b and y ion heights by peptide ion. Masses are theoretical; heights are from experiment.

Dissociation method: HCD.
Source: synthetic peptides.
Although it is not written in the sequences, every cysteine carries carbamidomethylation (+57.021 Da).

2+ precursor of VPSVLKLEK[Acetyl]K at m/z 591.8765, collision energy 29
147.113	40	y1
197.128	60	b2
284.160	60	b3
317.218	100	y2
383.229	30	b4
446.261	20	y3
450.300	20	y7++
493.816	90	y8++
496.313	30	b5
518.824	10	b9++
542.342	999	y9++
559.345	70	y4
624.408	20	b6
687.440	80	y5
737.492	10	b7
800.524	110	y6
866.535	40	b8
899.592	40	y7
986.624	160	y8
1036.640	20	b9
1083.677	50	y9

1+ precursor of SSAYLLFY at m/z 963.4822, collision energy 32
175.071	30	b2
182.081	40	y1
246.108	589	b3
329.150	370	y2
409.172	999	b4
522.256	849	b5
635.340	200	b6

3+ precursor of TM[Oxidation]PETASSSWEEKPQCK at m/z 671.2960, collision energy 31
147.113	40	y1
249.090	430	b2
307.143	110	y2
532.255	390	y4
552.761	10	y8++
596.277	10	y9++
639.793	40	y10++
660.350	100	y5
683.309	70	y11++
718.827	60	y12++
769.351	250	y13++
789.392	90	y6
833.872	100	y14++
882.399	999	y15++
918.435	110	y7
1104.514	100	y8
1191.546	50	y9
1278.578	60	y10
1365.610	80	y11
1436.647	10	y12
1537.695	20	y13

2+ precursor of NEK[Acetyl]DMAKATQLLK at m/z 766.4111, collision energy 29
147.113	480	y1
244.093	230	b2
260.197	420	y2
373.281	180	y3
414.198	440	b3
501.340	40	y4
529.225	380	b4
580.274	220	b10++
602.387	200	y5
636.816	240	b11++
644.868	999	y11++
660.266	140	b5
673.424	370	y6
693.358	50	b12++
709.390	320	y12++
731.303	270	b6
801.519	410	y7
872.556	410	y8
930.435	100	b8
1003.597	420	y9
1031.483	50	b9
1118.624	859	y10
1159.541	190	b10
1272.625	210	b11
1288.729	350	y11
1385.709	140	b12

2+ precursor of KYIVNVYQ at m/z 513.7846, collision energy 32
147.076	999	y1
292.166	40	b2
310.140	480	y2
405.250	120	b3
504.318	170	b4
618.361	220	b5
717.429	549	b6
880.493	110	b7

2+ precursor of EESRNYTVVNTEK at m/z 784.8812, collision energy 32
147.113	450	y1
259.092	20	b2
276.155	310	y2
377.203	480	y3
440.693	70	b7++
490.228	120	b8++
491.246	639	y4
502.226	70	b4
539.762	70	b9++
590.314	440	y5
596.783	60	b10++
616.269	80	b5
647.307	150	b11++
655.839	809	y11++
689.383	130	y6
711.828	20	b12++
720.360	170	y12++
779.332	120	b6
790.430	100	y7
880.380	320	b7
953.494	50	y8
979.448	909	b8
1067.537	60	y9
1078.516	999	b9
1192.559	450	b10
1293.607	240	b11
1422.650	320	b12

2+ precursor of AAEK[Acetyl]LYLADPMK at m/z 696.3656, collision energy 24
143.081	130	b2
147.113	80	y1
272.124	70	b3
278.153	20	y2
375.206	460	y3
442.230	350	b4
490.233	340	y4
555.314	310	b5
560.807	120	y9++
561.270	330	y5
625.328	280	y10++
660.847	170	y11++
674.354	410	y6
718.377	180	b6
831.461	150	b7
837.417	999	y7
902.498	140	b8
950.502	669	y8
1017.525	80	b9
1120.607	230	y9
1245.618	20	b11
1249.650	100	y10

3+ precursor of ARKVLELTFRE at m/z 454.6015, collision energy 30
148.060	20	y1
228.146	30	b2
228.158	20	b4++
276.642	60	y4++
284.700	100	b5++
304.162	50	y2
333.184	40	y5++
349.221	140	b6++
356.240	90	b3
405.763	130	b7++
451.230	390	y3
455.309	110	b4
552.278	999	y4
568.393	140	b5
665.362	579	y5
697.436	250	b6
794.404	260	y6
810.520	20	b7
907.488	40	y7

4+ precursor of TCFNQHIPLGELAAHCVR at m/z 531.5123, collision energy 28
175.119	40	y1
262.086	170	b2
286.142	50	y4++
321.661	30	y5++
357.179	30	y6++
394.661	240	b6++
408.217	160	y11+++
413.721	60	y7++
434.218	60	y3
451.203	90	b7++
491.598	10	y13+++
506.753	160	y9++
563.295	90	y10++
571.277	120	y4
572.298	90	y15+++
611.822	999	y11++
621.321	509	y16+++
642.314	110	y5
649.303	30	b11++
651.255	50	b5
668.364	70	y12++
674.665	140	y17+++
713.351	130	y6
736.893	40	y13++
788.314	140	b6
826.435	50	y7
901.398	40	b7
1012.499	70	y9
1125.583	20	y10
1222.636	10	y11

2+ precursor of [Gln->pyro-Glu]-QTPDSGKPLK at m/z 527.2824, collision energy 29
147.113	90	y1
213.087	140	b2
260.197	20	y2
315.203	30	y6++
357.250	130	y3
421.243	999	y8++
425.167	20	b4
485.345	10	y4
512.199	20	b5
542.366	70	y5
629.398	90	y6
744.425	50	y7
841.478	30	y8
907.452	20	b9